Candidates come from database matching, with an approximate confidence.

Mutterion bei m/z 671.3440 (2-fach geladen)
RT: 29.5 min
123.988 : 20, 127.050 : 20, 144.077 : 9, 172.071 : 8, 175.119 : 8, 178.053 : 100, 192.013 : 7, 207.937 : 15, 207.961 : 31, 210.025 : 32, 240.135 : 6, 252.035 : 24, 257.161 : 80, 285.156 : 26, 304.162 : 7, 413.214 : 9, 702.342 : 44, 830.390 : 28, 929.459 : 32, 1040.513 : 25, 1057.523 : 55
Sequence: (cam)-NIQVQPTEEAR
Estimated probability: 80%
Neutral mass: 1340.673 Da
Peak assignments:
123.988 : 20 unknown, 127.050 : 20 unknown, 144.077 : 9 a1, 172.071 : 8 b1, 175.119 : 8 y1, 178.053 : 100 unknown, 192.013 : 7 unknown, 207.937 : 15 unknown, 207.961 : 31 unknown, 210.025 : 32 unknown, 240.135 : 6 unknown, 252.035 : 24 unknown, 257.161 : 80 a2, 285.156 : 26 b2, 304.162 : 7 unknown, 413.214 : 9 b3, 702.342 : 44 y6, 830.390 : 28 y7, 929.459 : 32 y8, 1040.513 : 25 y9-NH3, 1057.523 : 55 y9

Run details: organism=Amycolatopsis mediterranei S699. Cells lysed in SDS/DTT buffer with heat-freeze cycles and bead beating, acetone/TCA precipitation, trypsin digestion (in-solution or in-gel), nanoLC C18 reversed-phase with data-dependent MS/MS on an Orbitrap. Recorded for this sample: material: cells. Proteins were subjected to digestion with trypsin. The instrument used was Q Exactive.